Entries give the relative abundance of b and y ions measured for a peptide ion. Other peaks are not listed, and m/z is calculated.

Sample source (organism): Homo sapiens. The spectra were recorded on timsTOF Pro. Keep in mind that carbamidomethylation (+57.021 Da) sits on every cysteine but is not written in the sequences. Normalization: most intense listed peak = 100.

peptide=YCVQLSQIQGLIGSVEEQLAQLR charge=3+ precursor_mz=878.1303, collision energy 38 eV
288.203: 100 y2,
324.101: 33 b2,
416.262: 44 y3,
423.170: 34 b3,
487.299: 51 y4,
493.767: 40 y8++,
543.301: 34 y9++,
551.228: 29 b4,
600.383: 39 y5,
615.328: 41 y11++,
664.312: 58 b5,
671.870: 88 y12++,
728.412: 26 y13++,
728.441: 69 y6,
751.344: 15 b6,
756.923: 30 y14++,
820.952: 13 y15++,
857.484: 32 y7,
879.403: 18 b7,
941.523: 18 y17++,
985.039: 27 y18++,
986.527: 58 y8,
992.487: 32 b8,
1085.595: 30 y9,
1120.546: 4 b9,
1155.145: 20 y21++,
1172.627: 30 y10,
1177.567: 31 b10,
1229.648: 25 y11,
1290.651: 24 b11,
1342.733: 19 y12,
1403.735: 13 b12,
1512.838: 19 y14

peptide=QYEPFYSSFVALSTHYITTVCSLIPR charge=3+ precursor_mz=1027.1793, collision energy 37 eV
421.172: 90 b3,
665.293: 38 b5,
745.403: 55 y6,
916.490: 100 y16++,
960.944: 54 b16++,
1017.486: 36 b17++,
1126.591: 7 y20++

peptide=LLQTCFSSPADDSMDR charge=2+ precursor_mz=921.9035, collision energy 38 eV
355.234: 36 b3,
456.282: 58 b4,
508.218: 19 y4,
616.312: 90 b5,
623.245: 64 y5,
738.272: 62 y6,
763.381: 72 b6,
809.309: 93 y7,
850.413: 51 b7,
906.362: 100 y8,
937.445: 45 b8,
993.394: 89 y9,
1080.426: 76 y10,
1227.495: 36 y11,
1387.525: 30 y12

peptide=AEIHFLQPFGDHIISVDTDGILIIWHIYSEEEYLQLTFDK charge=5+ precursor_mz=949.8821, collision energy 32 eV
510.256: 60 y4,
514.277: 100 y8++,
623.340: 93 y5,
751.398: 55 y6,
832.888: 74 y13++,
839.441: 38 b7,
864.483: 51 y7,
960.486: 9 b17++,
1097.034: 61 b20++,
1107.541: 56 y17++,
1140.584: 60 b10,
1156.589: 20 y9,
1164.083: 64 y18++

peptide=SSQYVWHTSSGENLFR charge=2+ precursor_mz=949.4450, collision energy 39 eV
466.193: 36 b4,
822.410: 14 y7,
888.400: 61 b7,
989.448: 100 b8,
1147.549: 38 y10

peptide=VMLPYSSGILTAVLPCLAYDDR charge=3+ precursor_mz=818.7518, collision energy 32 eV
505.224: 100 y8++,
1009.441: 54 y8,
1122.525: 63 y9,
1332.723: 41 b13

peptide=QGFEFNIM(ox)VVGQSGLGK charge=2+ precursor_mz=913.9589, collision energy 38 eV
461.272: 45 y5,
609.267: 100 b5,
646.352: 48 y7,
844.489: 63 y9,
983.429: 24 b8,
991.524: 65 y10,
1181.566: 24 b10,
1218.651: 33 y12